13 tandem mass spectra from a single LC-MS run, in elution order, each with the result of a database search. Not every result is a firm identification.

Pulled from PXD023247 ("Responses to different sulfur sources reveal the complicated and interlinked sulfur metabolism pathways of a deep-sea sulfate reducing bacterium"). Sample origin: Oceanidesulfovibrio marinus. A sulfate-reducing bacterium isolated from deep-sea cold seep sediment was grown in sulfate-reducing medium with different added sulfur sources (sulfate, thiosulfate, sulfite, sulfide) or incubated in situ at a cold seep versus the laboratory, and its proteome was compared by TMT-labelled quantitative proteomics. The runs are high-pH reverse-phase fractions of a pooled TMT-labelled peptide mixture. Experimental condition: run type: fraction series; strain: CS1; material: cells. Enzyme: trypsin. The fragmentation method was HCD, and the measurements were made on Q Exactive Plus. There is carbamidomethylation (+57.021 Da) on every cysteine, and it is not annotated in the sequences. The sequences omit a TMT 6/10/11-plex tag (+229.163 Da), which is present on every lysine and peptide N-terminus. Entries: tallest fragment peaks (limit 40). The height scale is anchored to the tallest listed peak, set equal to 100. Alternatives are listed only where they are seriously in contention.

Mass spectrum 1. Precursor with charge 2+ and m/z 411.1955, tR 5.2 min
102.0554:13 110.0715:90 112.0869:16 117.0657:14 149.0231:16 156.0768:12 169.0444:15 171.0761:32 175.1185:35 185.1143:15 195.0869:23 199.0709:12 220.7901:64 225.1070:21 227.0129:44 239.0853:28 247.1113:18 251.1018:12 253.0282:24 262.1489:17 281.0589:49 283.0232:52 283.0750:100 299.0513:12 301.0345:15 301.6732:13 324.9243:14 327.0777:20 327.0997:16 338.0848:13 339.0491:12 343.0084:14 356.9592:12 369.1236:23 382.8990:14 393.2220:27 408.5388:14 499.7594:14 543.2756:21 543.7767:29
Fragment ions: none
Leading candidate: not identified

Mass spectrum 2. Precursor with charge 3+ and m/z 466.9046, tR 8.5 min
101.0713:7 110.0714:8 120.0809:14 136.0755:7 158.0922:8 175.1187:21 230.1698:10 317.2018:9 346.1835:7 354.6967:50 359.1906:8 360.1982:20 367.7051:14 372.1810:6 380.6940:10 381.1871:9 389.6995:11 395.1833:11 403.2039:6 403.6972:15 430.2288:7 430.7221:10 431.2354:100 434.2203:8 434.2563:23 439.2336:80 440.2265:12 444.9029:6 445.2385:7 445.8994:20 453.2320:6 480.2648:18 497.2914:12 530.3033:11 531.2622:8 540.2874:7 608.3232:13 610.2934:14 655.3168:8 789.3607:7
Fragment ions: none
Leading candidate: no peptide assigned

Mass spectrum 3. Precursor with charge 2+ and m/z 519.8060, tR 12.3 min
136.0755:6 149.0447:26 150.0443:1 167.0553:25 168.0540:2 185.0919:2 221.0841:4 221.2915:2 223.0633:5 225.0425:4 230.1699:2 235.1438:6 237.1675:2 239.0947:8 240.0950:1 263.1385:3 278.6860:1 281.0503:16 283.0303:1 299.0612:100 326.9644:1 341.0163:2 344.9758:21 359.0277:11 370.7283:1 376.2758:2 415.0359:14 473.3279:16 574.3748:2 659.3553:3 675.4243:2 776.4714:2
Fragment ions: none
Leading candidate: not identified

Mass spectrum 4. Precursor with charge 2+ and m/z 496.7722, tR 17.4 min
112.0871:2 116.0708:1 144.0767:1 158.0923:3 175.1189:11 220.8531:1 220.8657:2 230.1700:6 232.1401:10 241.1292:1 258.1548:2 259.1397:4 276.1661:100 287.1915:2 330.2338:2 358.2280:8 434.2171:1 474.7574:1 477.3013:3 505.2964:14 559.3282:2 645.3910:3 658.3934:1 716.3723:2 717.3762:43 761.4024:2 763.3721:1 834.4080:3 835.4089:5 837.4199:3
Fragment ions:
175.1189 y1
276.1661 y2
287.1915 b1
358.2280 b2
505.2964 b3
717.3762 b5
158.0923 y1-17
258.1548 y2-18
259.1397 y2-17
330.2338 a2
477.3013 a3
112.0871 imm. R-17
230.1700 intact tag
Leading candidate: GAFPDTR (leaning)

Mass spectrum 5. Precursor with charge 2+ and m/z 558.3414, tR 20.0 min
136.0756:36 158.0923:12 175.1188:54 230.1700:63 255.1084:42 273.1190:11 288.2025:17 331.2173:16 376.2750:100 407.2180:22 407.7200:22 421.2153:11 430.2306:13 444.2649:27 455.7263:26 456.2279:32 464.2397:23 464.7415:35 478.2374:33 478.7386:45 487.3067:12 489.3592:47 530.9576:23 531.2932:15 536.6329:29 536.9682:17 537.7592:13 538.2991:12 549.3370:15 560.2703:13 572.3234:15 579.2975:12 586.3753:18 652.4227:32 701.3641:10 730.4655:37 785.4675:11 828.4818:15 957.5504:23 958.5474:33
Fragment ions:
175.1188 y1
586.3753 y6
785.4675 y8
331.2173 b1
158.0923 y1-17
549.3370 parent-18^2+
230.1700 intact tag
Leading candidate: TAQALGIGR (tentative)

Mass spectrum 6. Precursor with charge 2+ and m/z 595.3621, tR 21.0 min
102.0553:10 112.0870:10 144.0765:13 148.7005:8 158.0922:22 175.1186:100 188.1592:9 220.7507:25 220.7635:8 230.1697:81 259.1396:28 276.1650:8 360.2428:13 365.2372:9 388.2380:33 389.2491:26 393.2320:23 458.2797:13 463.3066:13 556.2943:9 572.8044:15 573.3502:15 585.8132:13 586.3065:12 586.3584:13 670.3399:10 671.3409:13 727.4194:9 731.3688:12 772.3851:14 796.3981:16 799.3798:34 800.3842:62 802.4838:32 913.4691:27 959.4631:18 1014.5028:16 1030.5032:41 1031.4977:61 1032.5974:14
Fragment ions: none
Leading candidate: no confident match

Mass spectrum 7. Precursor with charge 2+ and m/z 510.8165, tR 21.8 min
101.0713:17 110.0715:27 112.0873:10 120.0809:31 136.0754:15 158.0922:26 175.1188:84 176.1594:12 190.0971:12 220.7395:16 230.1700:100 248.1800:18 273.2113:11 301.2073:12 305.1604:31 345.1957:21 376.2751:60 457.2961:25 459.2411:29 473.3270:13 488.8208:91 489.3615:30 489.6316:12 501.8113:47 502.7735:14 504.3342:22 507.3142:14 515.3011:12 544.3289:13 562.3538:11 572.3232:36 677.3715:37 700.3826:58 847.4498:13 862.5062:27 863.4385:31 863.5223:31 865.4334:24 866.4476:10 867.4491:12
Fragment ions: none
Leading candidate: no peptide assigned

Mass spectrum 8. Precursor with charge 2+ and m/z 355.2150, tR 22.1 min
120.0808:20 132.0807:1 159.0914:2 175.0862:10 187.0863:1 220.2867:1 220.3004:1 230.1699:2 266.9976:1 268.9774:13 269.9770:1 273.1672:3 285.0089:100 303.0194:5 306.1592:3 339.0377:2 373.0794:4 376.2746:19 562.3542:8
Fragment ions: none
Leading candidate: unidentified

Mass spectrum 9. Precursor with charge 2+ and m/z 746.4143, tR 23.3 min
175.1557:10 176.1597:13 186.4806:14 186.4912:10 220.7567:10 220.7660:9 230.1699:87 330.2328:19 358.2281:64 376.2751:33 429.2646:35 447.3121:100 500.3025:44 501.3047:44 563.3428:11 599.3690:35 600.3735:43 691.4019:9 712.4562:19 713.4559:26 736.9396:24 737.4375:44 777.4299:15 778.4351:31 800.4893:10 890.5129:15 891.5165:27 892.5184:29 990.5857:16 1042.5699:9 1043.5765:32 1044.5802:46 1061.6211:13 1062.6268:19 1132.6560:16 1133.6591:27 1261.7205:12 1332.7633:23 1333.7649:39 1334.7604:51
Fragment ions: none
Leading candidate: unidentified
A peptide near this m/z would explain some peaks: QAAVLSQDAK, charge 2, m/z 744.94; its peaks: y1 376.2751, b2 429.2646, y2 447.3121, b3 500.3025, b4 599.3690, b5 712.4562, y5 777.4299, y6 890.5129, b8 1042.5699

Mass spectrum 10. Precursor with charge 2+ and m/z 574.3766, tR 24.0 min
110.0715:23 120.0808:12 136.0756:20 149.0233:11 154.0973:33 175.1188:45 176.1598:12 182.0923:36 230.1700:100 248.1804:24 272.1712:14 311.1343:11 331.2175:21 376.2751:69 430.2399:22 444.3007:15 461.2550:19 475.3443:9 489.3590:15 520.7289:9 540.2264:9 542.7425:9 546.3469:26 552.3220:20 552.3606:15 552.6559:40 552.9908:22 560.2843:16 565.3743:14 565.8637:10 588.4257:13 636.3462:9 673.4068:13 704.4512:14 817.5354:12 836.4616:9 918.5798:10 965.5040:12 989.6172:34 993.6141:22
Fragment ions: none
Leading candidate: none found

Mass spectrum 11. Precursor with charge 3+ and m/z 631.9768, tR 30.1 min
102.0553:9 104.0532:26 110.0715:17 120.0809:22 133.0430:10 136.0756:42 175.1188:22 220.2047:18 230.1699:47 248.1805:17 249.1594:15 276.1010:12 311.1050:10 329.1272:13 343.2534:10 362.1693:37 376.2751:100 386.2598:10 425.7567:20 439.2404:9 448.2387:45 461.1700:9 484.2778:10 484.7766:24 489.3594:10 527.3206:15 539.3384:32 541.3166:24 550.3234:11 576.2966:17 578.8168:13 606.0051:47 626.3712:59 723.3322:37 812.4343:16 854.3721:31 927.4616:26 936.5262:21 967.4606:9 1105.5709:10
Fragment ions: none
Leading candidate: not identified

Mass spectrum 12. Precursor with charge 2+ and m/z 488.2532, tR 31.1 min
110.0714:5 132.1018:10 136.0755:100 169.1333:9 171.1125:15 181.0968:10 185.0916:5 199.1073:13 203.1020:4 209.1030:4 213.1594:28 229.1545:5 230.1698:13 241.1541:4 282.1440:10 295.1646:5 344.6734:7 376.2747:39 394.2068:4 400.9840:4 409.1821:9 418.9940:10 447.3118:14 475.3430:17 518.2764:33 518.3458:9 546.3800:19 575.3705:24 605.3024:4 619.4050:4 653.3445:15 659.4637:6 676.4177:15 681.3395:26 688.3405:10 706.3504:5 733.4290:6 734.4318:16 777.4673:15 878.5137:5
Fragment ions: none
Leading candidate: no peptide assigned

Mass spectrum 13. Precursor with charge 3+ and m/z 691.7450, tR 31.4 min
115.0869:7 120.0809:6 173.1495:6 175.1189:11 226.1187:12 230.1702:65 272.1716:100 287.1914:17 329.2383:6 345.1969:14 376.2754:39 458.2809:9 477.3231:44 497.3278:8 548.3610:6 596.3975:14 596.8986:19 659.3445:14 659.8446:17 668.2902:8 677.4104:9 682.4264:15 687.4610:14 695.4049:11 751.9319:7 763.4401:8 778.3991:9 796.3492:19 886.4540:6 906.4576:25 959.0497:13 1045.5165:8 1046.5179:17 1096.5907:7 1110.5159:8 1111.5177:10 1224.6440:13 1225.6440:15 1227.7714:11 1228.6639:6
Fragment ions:
376.2754 y1
548.3610 y3
751.9319 y10^2+
329.2383 b1
458.2809 b2
677.4104 b8^2+
763.4401 b10^2+
230.1702 intact tag
Leading candidate: VEIPVNKDGDTAK (leaning)
Probable second peptide in the scan: GPIYMDTK, charge 2, m/z 691.89; its peaks: y2 477.3231, b3 497.3278, y5 886.4540, b6 906.4576, y7 1096.5907